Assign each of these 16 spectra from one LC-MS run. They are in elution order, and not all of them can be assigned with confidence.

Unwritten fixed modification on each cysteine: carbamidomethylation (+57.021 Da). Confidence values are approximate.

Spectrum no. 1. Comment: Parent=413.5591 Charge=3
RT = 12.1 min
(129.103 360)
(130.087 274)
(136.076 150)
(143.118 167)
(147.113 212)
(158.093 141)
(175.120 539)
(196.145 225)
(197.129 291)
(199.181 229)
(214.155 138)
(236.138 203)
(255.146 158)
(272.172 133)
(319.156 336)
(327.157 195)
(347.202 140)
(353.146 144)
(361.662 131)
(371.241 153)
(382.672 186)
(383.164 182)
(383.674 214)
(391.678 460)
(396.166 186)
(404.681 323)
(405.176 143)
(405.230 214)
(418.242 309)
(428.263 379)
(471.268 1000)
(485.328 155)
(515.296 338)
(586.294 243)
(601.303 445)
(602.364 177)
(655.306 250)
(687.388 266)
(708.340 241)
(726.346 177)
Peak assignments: 158.093: y1-NH3, 175.120: y1, 319.156: b5^2, 347.202: y3, 418.242: y4, 602.364: y6, 708.340: b6
Call: HRVEDALAATR
Chance of being right: 99%
Explained intensity: 18% | Bonds covered: 5 of 10 | Stretches of unproven order: H1-D5, A9-T10

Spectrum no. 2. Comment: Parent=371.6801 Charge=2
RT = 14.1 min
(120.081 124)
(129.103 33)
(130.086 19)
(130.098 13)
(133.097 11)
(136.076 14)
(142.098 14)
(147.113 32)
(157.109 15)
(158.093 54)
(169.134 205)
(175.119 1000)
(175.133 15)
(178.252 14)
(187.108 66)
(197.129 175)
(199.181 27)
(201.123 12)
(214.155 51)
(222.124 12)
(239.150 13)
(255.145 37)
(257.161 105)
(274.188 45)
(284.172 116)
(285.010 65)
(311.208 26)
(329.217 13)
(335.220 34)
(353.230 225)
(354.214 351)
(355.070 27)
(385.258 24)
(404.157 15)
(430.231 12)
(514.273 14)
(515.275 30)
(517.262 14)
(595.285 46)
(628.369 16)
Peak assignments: 120.081: imm. F, 129.103: y1-H2O, 130.086: y1-NH3, 136.076: imm. Y, 147.113: y1, 595.285: y6
Call: FGGNGYK
Chance of being right: 90%
Explained intensity: 9% | Bonds covered: 2 of 6 | Stretches of unproven order: G2-Y6

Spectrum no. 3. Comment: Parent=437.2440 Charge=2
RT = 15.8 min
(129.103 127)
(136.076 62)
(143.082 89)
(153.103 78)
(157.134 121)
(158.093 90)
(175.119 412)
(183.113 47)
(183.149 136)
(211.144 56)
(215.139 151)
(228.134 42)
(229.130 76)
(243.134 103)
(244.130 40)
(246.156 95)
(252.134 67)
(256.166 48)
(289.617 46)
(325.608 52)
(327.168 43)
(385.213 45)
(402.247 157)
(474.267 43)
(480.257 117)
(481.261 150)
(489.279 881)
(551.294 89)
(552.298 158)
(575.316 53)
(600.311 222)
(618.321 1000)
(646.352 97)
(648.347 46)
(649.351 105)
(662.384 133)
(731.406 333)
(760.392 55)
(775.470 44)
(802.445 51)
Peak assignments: 143.082: b2, 158.093: y1-NH3, 175.119: y1, 215.139: IE-CO internal, 229.130: y2-NH3, 243.134: IE internal, 244.130: SGV internal, 246.156: y2, 256.166: b3, 385.213: b4, 402.247: y4, 489.279: y5, 600.311: y6-H2O, 618.321: y6, 731.406: y7, 802.445: y8
Call: AAIESGVAR
Chance of being right: 99%
Explained intensity: 66% | Bonds covered: 7 of 8 | Stretches of unproven order: G6-V7
Likely interfering peptide: LNATVEAR [z=2] - 228.134: b2, 474.267: y4, 575.316: y5, 646.352: y6, 760.392: y7

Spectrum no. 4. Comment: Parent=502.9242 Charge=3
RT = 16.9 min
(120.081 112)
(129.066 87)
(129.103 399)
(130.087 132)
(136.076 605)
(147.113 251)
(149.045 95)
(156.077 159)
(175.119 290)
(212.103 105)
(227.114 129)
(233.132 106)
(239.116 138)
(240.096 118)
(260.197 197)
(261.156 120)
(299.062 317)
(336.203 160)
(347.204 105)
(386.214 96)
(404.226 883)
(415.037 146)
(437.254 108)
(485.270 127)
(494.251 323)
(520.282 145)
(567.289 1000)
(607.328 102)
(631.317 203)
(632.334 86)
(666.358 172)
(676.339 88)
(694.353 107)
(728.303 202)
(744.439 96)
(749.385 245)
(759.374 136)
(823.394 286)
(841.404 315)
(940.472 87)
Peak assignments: 136.076: imm. Y, 175.119: y1, 239.116: HT internal, 336.203: b3, 347.204: y3, 386.214: y4-H2O, 404.226: y4, 437.254: b4, 567.289: y5, 666.358: y6, 694.353: b7-H2O, 823.394: b8-H2O, 841.404: b8, 940.472: b9
Call: VVHTSTSEVYGTAR
Chance of being right: 99%
Explained intensity: 51% | Bonds covered: 7 of 13 | Stretches of unproven order: V1-H3, S5-E8, T12-A13

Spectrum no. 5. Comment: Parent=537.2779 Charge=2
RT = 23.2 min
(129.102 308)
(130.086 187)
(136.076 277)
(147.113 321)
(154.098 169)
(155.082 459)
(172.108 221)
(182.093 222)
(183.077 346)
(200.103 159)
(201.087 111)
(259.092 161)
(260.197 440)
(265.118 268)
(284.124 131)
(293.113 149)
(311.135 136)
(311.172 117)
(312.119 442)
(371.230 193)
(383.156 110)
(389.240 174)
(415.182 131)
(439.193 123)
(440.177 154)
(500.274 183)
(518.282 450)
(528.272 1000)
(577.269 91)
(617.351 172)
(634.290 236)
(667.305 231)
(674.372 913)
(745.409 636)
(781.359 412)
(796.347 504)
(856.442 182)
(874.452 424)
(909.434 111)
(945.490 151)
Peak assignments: 129.102: y1-H2O, 130.086: y1-NH3, 147.113: y1, 172.108: a2, 182.093: b2-H2O, 183.077: b2-NH3, 200.103: b2, 201.087: AE internal, 259.092: EE internal, 260.197: y2, 311.135: b3-H2O, 312.119: b3-NH3, 371.230: y3-H2O, 383.156: b4-NH3, 389.240: y3, 415.182: GVEE internal, 439.193: b5-H2O, 440.177: b5-NH3, 500.274: y4-H2O, 518.282: y4, 528.272: parent-H2O^2, 617.351: y5, 667.305: b7-H2O, 674.372: y6, 745.409: y7, 796.347: b8-H2O, 856.442: y8-H2O, 874.452: y8, 909.434: b9-H2O, 945.490: y9
Call: QAEAGVEELK
Chance of being right: 99%
Explained intensity: 79% | Bonds covered: 9 of 9 | Stretches of unproven order: none

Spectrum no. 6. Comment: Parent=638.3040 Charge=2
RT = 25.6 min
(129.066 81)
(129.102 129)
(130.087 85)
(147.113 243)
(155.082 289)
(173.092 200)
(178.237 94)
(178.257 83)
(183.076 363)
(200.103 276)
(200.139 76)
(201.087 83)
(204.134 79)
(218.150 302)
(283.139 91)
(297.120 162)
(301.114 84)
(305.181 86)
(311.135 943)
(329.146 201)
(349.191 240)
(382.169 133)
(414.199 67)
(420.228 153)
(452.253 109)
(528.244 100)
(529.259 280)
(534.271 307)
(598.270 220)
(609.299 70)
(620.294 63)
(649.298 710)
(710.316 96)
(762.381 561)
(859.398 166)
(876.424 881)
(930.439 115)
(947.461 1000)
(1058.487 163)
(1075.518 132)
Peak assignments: 129.102: y1-H2O, 130.087: y1-NH3, 147.113: y1, 173.092: a2, 183.076: b2-H2O, 200.103: AQ internal, 200.139: y2-H2O, 201.087: b2, 218.150: y2, 301.114: DNA internal, 311.135: b3-H2O, 329.146: b3, 349.191: y3, 382.169: b4-H2O, 414.199: ANLD internal, 420.228: y4, 529.259: y10-H2O^2, 534.271: y5, 609.299: b6-H2O, 649.298: y6, 762.381: y7, 859.398: y8-NH3, 876.424: y8, 930.439: y9-NH3, 947.461: y9, 1058.487: y10-NH3, 1075.518: y10
Call: EAQANLDNAMAK
Chance of being right: 99%
Explained intensity: 84% | Bonds covered: 10 of 11 | Stretches of unproven order: E1-A2

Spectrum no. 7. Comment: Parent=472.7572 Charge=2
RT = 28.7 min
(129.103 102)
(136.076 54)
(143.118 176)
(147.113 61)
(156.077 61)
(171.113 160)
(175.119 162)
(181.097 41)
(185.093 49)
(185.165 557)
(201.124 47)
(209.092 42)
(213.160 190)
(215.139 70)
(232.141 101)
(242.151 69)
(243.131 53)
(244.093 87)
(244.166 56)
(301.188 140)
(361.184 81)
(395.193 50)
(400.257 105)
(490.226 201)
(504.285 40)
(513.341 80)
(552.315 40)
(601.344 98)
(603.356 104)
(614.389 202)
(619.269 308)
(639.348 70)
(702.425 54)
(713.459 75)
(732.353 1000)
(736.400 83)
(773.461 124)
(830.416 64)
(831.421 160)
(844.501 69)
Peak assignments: 175.119: y1, 185.165: a2, 213.160: b2, 232.141: y2, 361.184: y3, 490.226: y4, 619.269: y5, 732.353: y6, 831.421: y7
Call: LVLEEEGR
Chance of being right: 99%
Explained intensity: 52% | Bonds covered: 7 of 7 | Stretches of unproven order: none
Likely interfering peptide: ETVTIVGPK [z=2] - 147.113: y1, 244.166: y2, 301.188: y3, 400.257: y4, 513.341: y5, 614.389: y6, 713.459: y7

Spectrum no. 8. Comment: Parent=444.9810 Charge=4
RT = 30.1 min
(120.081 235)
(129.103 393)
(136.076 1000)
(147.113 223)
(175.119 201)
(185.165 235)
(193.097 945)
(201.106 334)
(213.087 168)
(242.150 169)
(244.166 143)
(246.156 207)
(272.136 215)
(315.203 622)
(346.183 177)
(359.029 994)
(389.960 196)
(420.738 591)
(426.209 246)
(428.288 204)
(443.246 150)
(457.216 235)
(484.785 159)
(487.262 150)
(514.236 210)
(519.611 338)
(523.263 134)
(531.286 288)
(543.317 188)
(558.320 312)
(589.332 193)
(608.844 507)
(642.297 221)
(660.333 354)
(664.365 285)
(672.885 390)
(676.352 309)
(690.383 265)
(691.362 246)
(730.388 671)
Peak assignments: 120.081: imm. F, 136.076: imm. Y, 175.119: y1, 193.097: a2, 213.087: PD internal, 389.960: y13^4, 420.738: y7^2, 484.785: y8^2, 487.262: y12^3, 519.611: y13^3, 558.320: y9^2, 608.844: y10^2, 664.365: y11-NH3^2, 730.388: y12^2
Call: GYPDQTFKPDRPISR
Chance of being right: 99%
Explained intensity: 44% | Bonds covered: 7 of 14 | Stretches of unproven order: G1-Y2, D4-Q5, P9-S14
Likely interfering peptide: RDGQGQFDLPAK [z=3] - 147.113: y1, 272.136: b2, 315.203: y3, 428.288: y4, 457.216: b4, 514.236: b5, 543.317: y5, 642.297: b6, 690.383: y6

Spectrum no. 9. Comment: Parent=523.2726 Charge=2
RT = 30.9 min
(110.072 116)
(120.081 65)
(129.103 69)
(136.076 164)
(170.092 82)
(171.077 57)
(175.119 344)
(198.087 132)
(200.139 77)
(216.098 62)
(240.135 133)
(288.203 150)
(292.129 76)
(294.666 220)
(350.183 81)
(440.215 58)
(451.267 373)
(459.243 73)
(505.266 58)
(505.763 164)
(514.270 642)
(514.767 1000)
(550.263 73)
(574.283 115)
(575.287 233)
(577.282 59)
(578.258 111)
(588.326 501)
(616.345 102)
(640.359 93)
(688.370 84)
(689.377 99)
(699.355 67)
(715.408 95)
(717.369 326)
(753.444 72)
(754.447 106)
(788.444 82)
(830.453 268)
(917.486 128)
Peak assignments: 110.072: imm. H, 136.076: imm. Y, 175.119: y1, 198.087: b2-H2O, 216.098: b2, 288.203: y2, 294.666: y4^2, 350.183: y5-H2O^2, 440.215: b4-H2O, 451.267: y3, 459.243: y7^2, 514.270: parent-H2O^2, 514.767: parent-NH3^2, 578.258: b5-NH3, 588.326: y4, 699.355: y5-H2O, 717.369: y5, 830.453: y6, 917.486: y7
Call: QSLEHYLR
Chance of being right: 90%
Explained intensity: 71% | Bonds covered: 7 of 7 | Stretches of unproven order: none

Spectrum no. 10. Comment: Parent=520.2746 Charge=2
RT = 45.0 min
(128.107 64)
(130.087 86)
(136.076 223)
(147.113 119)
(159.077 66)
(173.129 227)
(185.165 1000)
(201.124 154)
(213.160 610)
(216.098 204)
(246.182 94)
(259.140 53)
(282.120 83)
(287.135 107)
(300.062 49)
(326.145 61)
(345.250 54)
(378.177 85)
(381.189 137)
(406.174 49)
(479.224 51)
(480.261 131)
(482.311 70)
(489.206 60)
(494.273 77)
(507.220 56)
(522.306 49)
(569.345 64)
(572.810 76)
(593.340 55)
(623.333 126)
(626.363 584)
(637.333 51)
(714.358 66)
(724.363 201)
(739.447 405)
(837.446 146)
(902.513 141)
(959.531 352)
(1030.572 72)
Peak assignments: 136.076: imm. Y, 522.306: y4, 637.333: y5, 724.363: y6, 837.446: y7
Call: TTISDIYAR
Chance of being right: 90%
Explained intensity: 11% | Bonds covered: 4 of 8 | Stretches of unproven order: I6-R9
Likely interfering peptide: VLVTGGAGYIGSHVVK [z=3] - 147.113: y1, 213.160: b2, 246.182: y2, 345.250: y3, 482.311: y4, 569.345: y5, 626.363: y6, 739.447: y7, 902.513: y8, 959.531: y9, 1030.572: y10

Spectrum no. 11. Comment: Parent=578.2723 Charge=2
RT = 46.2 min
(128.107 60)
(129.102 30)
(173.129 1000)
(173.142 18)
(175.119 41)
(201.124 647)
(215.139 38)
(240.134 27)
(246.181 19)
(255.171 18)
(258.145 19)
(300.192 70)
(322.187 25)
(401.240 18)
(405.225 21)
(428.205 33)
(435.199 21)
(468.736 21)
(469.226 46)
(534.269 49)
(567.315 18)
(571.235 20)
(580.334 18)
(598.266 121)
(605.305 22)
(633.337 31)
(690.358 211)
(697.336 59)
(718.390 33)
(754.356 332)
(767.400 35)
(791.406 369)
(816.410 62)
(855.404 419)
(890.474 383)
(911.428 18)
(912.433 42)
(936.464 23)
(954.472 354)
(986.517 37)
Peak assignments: 129.102: y1-H2O, 567.315: y5
Call: MDNDIYGSIK
Chance of being right: 60%
Likely interfering peptide: TVVTGVEM(+15.99)FR [z=2] - 175.119: y1, 201.124: b2, 300.192: b3, 322.187: y2, 401.240: b4, 469.226: y3, 598.266: y4, 697.336: y5, 754.356: y6, 855.404: y7, 954.472: y8

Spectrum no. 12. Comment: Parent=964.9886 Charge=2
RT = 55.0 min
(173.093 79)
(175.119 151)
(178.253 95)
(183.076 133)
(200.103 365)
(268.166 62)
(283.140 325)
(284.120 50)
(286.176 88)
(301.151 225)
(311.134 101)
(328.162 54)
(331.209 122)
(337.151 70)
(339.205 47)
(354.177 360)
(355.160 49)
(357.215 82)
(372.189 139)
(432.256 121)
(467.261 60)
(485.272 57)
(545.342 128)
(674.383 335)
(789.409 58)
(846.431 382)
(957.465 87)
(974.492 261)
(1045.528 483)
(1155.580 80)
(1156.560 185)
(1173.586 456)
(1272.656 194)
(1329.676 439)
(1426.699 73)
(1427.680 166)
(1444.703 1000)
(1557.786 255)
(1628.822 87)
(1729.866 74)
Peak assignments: 173.093: TA internal, 175.119: y1, 183.076: b2-NH3, 200.103: b2, 268.166: TAL-H2O internal, 283.140: b3-H2O, 286.176: TAL internal, 301.151: b3, 328.162: QAQ internal, 331.209: y3, 354.177: b4-H2O, 355.160: b4-NH3, 372.189: b4, 432.256: y4, 467.261: b5-H2O, 485.272: b5, 545.342: y5, 674.383: y6, 789.409: y7, 846.431: y8, 957.465: y9-NH3, 974.492: y9, 1045.528: y10, 1155.580: y11-H2O, 1156.560: y11-NH3, 1173.586: y11, 1272.656: y12, 1329.676: y13, 1426.699: y14-H2O, 1427.680: y14-NH3, 1444.703: y14, 1557.786: y15, 1628.822: y16, 1729.866: y17
Call: AQTALDGVQAQGDELTGVR
Chance of being right: 99%
Explained intensity: 94% | Bonds covered: 16 of 18 | Stretches of unproven order: A1-Q2, G17-V18

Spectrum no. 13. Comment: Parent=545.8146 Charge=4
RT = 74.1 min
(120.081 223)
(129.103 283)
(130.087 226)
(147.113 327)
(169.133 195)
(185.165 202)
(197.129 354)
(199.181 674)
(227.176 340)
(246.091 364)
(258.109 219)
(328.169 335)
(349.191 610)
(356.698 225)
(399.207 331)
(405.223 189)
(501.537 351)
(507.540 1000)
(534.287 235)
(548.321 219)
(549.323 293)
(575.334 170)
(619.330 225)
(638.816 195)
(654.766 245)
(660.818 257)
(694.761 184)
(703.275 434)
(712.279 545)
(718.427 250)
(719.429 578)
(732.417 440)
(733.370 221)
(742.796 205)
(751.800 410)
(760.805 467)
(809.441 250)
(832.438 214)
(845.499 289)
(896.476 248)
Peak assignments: 120.081: imm. F, 356.698: y6^2, 405.223: y7^2, 575.334: y5, 733.370: b7, 809.441: y7, 832.438: b8, 896.476: y8
Call: VAAHQPEVIIIISPHGPVFR
Chance of being right: 90%
Explained intensity: 13% | Bonds covered: 6 of 19 | Stretches of unproven order: V1-E7, G16-R20

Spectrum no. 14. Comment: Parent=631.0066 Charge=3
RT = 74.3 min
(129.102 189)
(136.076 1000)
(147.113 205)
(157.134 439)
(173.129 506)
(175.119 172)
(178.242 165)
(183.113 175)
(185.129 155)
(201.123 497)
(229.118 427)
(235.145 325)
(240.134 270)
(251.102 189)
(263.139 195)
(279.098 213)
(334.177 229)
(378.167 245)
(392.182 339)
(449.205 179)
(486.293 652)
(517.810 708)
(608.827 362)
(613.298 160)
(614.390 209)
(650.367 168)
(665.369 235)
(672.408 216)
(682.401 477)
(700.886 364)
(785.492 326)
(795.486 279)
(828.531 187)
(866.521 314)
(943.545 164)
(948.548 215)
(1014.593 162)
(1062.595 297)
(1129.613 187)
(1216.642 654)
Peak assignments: 129.102: y1-H2O, 136.076: imm. Y, 147.113: y1, 157.134: AI-CO internal, 185.129: AI internal, 201.123: a2, 229.118: b2, 235.145: YV-CO internal, 251.102: DY-CO internal, 263.139: YV internal, 279.098: DY internal, 334.177: YVA internal, 378.167: DYV internal, 392.182: b3, 449.205: DYVA internal, 486.293: y4, 608.827: y11^2, 614.390: y5, 665.369: y12^2, 700.886: y13^2, 943.545: y8, 1014.593: y9, 1129.613: y10, 1216.642: y11
Call: IDYVAISDADTLKPLEK
Chance of being right: 99%
Explained intensity: 63% | Bonds covered: 11 of 16 | Stretches of unproven order: I1-D2, D10-L12, P14-E16

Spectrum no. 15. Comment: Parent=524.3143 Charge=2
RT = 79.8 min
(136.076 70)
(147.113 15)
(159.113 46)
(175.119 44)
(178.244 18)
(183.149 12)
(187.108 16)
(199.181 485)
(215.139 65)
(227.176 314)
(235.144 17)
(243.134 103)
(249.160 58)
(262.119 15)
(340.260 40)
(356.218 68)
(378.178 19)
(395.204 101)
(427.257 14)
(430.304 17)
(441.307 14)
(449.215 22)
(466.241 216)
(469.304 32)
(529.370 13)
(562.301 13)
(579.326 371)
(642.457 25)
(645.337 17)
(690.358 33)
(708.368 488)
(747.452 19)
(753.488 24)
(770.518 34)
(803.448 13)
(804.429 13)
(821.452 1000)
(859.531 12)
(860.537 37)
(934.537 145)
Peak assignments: 136.076: imm. Y, 175.119: y1, 199.181: a2, 215.139: LE-CO internal, 227.176: b2, 243.134: LE internal, 340.260: b3, 356.218: LLE internal, 378.178: y3-NH3, 395.204: y3, 427.257: LELA internal, 441.307: a4, 449.215: y4-NH3, 466.241: y4, 469.304: b4, 562.301: y5-NH3, 579.326: y5, 690.358: y6-H2O, 708.368: y6, 803.448: y7-H2O, 804.429: y7-NH3, 821.452: y7, 934.537: y8
Call: LLLELAGYR
Chance of being right: 99%
Explained intensity: 90% | Bonds covered: 7 of 8 | Stretches of unproven order: G7-Y8
Likely interfering peptide: YLQLVGIIK [z=2] - 147.113: y1, 430.304: y4, 529.370: y5, 642.457: y6, 770.518: y7

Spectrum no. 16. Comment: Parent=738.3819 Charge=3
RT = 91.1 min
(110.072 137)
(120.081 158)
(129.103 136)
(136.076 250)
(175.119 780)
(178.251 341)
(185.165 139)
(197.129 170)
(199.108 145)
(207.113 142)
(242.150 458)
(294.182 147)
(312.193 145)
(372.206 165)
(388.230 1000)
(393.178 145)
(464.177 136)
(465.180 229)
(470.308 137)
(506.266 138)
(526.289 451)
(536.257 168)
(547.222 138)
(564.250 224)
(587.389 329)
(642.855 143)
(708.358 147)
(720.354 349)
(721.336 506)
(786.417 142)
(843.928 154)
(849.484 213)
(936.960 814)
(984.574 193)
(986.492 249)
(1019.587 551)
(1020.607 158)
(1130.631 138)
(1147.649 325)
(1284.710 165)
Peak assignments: 110.072: imm. H, 120.081: imm. F, 175.119: y1, 242.150: b3, 470.308: y4-H2O, 587.389: y5, 642.855: y11^2, 786.417: y14^2, 843.928: y15^2, 849.484: y7, 936.960: y17^2, 986.492: y18^2, 1019.587: y9, 1130.631: y10-NH3, 1147.649: y10, 1284.710: y11
Call: AGLVGEDGETHQGLFDVSLLR
Chance of being right: 99%
Explained intensity: 46% | Bonds covered: 10 of 20 | Stretches of unproven order: A1-L3, G5-E6, G8-T10, G13-L14, F15-D16, V17-L20

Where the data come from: Species of origin: Moorella thermoacetica ATCC 39073. Proteins extracted with 1% SDS and 8 M urea, sonicated, trypsin digested, C18 spin column cleanup; EASY-nano-LC 1200 coupled to Orbitrap Fusion Lumos, DDA, label-free. Sample details: strain: ATCC 39073. The peptides result from digestion with trypsin. Spectra from Orbitrap Fusion Lumos, fragmentation method HCD.